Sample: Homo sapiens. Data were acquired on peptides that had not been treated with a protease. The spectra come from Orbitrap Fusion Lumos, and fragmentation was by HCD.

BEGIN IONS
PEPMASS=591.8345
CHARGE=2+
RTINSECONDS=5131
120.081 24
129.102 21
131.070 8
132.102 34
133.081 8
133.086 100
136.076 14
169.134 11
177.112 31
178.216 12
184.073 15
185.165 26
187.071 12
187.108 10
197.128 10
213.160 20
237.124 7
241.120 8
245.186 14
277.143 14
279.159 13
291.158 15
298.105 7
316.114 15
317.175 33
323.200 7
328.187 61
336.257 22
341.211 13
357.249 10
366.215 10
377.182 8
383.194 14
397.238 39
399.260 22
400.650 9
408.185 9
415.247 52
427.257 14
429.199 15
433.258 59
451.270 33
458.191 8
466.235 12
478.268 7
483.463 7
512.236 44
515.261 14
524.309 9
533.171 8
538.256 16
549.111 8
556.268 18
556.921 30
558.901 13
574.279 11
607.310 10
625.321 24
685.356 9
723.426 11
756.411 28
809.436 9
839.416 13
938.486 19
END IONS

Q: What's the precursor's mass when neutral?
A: Mass (neutral) 1181.654 Da, computed as (m/z − 1.00728) × 2.

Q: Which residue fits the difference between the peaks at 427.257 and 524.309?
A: The match is proline (P): gap 97.052, residue mass 97.053.

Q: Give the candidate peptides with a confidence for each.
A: IVDVPVGEELL
Conf.: 0.99

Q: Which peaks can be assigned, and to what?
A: y1 (132.10), a2 (185.17), b2 (213.16), y2 (245.19), b3 (328.19), a4 (399.26), b4 (427.26), b5 (524.31), y7 (756.41), b8 (809.44), b9 (938.49)